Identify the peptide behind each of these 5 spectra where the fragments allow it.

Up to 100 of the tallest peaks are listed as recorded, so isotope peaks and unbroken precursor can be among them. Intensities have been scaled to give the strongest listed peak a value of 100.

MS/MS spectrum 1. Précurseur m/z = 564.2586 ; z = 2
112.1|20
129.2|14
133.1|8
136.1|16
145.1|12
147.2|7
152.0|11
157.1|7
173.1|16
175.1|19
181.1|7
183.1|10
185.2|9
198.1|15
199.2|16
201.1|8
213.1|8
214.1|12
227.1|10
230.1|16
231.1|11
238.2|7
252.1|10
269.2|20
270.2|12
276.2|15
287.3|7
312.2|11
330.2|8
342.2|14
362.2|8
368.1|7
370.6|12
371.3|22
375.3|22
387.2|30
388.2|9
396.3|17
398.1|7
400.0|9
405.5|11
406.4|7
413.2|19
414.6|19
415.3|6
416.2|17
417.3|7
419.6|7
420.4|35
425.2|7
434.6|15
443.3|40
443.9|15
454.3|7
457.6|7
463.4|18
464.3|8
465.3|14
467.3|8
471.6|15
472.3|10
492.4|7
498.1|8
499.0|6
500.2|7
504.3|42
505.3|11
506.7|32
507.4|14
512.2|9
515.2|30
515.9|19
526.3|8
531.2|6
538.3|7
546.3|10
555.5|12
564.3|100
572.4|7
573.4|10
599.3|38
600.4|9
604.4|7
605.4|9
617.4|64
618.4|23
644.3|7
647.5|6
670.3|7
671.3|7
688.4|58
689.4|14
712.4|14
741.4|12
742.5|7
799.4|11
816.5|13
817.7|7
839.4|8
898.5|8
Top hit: SGS(ph)QALEVTR [98%]
PTMs: phosphorylation on S3
Chemical formula: C42H75N14O20P
Order not fixed by the main ion series: S1-G2
Annotated peaks: 145.1 = b2 | 175.1 = y1 | 214.1 = b3-H3PO4 | 276.2 = y2 | 312.2 = b3 | 342.2 = b4-H3PO4 | 375.3 = y3 | 413.2 = b5-H3PO4 | 443.3 = y8-H3PO4 2+ | 504.3 = y4 | 505.3 = y4 13C | 515.2 = precursor-H3PO4 2+ | 526.3 = b6-H3PO4 | 555.5 = precursor-H2O 2+ | 617.4 = y5 | 618.4 = y5 13C | 688.4 = y6 | 689.4 = y6 13C | 799.4 = y7-NH3 | 816.5 = y7 | 817.7 = y7 13C

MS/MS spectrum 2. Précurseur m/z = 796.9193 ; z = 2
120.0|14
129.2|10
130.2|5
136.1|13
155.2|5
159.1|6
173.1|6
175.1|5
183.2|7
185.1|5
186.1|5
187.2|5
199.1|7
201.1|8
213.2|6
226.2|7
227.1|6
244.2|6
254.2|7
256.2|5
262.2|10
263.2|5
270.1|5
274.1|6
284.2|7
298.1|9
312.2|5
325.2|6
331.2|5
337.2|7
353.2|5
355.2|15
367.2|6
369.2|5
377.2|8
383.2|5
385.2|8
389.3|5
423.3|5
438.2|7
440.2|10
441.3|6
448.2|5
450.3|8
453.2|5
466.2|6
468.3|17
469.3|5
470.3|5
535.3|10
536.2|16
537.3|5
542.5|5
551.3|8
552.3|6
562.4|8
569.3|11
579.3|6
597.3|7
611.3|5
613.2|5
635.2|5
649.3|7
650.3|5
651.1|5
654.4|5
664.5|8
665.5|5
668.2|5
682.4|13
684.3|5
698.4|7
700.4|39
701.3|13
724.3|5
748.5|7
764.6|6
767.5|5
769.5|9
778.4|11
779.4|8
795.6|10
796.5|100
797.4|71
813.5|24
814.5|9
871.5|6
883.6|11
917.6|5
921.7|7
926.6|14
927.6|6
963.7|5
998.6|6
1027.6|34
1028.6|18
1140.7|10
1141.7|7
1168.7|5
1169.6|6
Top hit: LST(ph)AITLLPLEEGR [75%]; or LS(ph)TAITLLPLEEGR [25%]
The peaks do not settle the modification site.
Annotated peaks under the best match: 173.1 = a2 | 175.1 = y1 | 183.2 = b2-H2O | 201.1 = b2 | 284.2 = b3-H3PO4 | 355.2 = b4-H3PO4 | 453.2 = b4 | 468.3 = b5-H3PO4 | 469.3 = b5-H3PO4 13C | 569.3 = b6-H3PO4 | 649.3 = b6-H2O | 682.4 = y6-H2O or b7-H3PO4 | 700.4 = y6 | 701.3 = y6 13C | 813.5 = y7 | 814.5 = y7 13C | 926.6 = y8 | 927.6 = y8 13C | 1027.6 = y9 | 1028.6 = y9 13C | 1140.7 = y10 | 1141.7 = y10 13C

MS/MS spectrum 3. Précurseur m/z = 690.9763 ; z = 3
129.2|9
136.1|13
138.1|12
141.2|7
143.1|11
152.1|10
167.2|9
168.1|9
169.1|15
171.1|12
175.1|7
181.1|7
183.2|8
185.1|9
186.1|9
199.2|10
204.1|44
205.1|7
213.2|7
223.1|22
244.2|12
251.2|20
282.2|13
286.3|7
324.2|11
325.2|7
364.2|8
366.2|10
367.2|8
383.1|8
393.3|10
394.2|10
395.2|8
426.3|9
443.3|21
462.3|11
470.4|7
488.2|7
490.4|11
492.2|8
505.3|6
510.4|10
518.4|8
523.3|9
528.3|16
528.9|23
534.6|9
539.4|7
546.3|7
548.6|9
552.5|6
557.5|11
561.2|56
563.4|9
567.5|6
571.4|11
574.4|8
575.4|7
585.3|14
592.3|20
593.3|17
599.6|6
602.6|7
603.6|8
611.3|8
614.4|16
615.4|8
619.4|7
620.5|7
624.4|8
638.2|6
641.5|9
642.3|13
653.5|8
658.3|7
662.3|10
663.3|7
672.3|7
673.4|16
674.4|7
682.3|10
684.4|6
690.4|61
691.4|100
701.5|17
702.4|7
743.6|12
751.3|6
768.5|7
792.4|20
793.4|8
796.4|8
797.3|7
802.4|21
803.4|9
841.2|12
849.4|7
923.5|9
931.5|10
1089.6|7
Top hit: SYLGPGSTS(ph)PLETSGNPNGR [80%]; or SYLGPGST(ph)SPLETSGNPNGR [10%]; or SYLGPGS(ph)TSPLETSGNPNGR [10%]
The peaks do not settle the modification site.
Annotated peaks under the best match: 136.1 = imm(Y) | 175.1 = y1 | 223.1 = a2 | 251.2 = b2 | 364.2 = b3 | 443.3 = y4 | 518.4 = b5 | 614.4 = y6 | 615.4 = y6 13C | 684.4 = y7-NH3 | 701.5 = y7 | 702.4 = y7 13C | 802.4 = y8 | 803.4 = y8 13C | 931.5 = y9

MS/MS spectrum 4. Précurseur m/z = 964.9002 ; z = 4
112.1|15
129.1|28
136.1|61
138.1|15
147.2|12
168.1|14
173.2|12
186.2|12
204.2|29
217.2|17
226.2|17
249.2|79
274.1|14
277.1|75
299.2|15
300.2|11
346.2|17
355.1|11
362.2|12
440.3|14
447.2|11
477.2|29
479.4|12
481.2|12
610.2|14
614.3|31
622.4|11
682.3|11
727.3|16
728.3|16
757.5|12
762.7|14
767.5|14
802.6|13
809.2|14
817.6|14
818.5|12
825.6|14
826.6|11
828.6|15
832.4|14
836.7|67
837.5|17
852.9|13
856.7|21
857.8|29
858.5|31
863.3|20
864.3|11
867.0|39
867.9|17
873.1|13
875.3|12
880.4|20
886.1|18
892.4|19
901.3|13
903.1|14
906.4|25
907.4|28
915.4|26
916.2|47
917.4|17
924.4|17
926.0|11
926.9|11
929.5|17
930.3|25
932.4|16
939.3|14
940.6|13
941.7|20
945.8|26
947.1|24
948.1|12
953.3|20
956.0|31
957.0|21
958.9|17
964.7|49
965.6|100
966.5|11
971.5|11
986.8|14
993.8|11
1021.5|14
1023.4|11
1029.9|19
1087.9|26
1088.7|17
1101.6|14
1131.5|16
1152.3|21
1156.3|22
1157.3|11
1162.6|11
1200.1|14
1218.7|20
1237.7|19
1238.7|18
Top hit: IYYSEETSS(ph)DQGNEDEEEPKEVSSSTELHSNEK [30%]; or IYYSEETS(ph)SDQGNEDEEEPKEVSSSTELHSNEK [30%]; or IYYS(ph)EETSSDQGNEDEEEPKEVSSSTELHSNEK [20%]; or IYYSEET(ph)SSDQGNEDEEEPKEVSSSTELHSNEK [15%]
The peaks do not settle the modification site.
Annotated peaks under the best match: 129.1 = y1-H2O | 136.1 = imm(Y) | 147.2 = y1 | 249.2 = a2 | 277.1 = b2 | 440.3 = b3 | 477.2 = y4 | 614.3 = y5 | 727.3 = y6 | 836.7 = y15 2+ | 906.4 = y24 3+ | 915.4 = b16-H3PO4 2+ | 1029.9 = y18 2+ | 1087.9 = y19 2+ | 1131.5 = y10 | 1152.3 = y20 2+ | 1218.7 = y11 | 1237.7 = y22 2+ or b32 3+

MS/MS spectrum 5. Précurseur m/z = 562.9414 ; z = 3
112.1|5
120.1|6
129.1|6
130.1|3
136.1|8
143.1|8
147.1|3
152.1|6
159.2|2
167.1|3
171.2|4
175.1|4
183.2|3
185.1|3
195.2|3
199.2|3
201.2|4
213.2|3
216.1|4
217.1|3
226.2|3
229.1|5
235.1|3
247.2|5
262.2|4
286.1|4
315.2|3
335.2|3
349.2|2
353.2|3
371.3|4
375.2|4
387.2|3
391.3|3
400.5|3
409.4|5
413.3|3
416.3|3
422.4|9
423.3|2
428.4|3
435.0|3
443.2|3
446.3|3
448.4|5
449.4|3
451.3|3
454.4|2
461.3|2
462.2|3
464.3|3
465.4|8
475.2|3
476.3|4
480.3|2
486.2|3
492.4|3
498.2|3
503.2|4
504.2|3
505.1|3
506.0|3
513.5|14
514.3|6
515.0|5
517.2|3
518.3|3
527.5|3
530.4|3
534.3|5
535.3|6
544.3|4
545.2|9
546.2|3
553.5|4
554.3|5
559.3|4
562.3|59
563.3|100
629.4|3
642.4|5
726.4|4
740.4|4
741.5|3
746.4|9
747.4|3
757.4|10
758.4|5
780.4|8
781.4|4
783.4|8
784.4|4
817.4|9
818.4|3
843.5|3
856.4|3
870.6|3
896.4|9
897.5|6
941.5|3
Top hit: KLEAAEDIAY(ph)QLSR [99%]
PTMs: phosphorylation on Y10
Chemical formula: C70H116N19O27P
Order not fixed by the main ion series: K1-E3, A4-E6, D7-I8
Annotated peaks: 175.1 = y1 | 262.2 = y2 | 353.2 = b3-H2O | 371.3 = b3 | 375.2 = y3 | 503.2 = y4 | 642.4 = b6 | 746.4 = y5 | 747.4 = y5 13C | 817.4 = y6 | 818.4 = y6 13C | 870.6 = b8 | 941.5 = b9

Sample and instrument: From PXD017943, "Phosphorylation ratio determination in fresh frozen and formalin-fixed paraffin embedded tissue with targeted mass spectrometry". Sampled organism(s): Homo sapiens. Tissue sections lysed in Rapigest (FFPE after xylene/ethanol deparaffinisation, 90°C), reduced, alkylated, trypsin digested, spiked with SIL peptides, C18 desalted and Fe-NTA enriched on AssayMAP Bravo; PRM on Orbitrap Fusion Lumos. The mass spectrometer was Orbitrap Fusion Lumos. Fragment masses are of low resolution, good to about 0.5 m/z.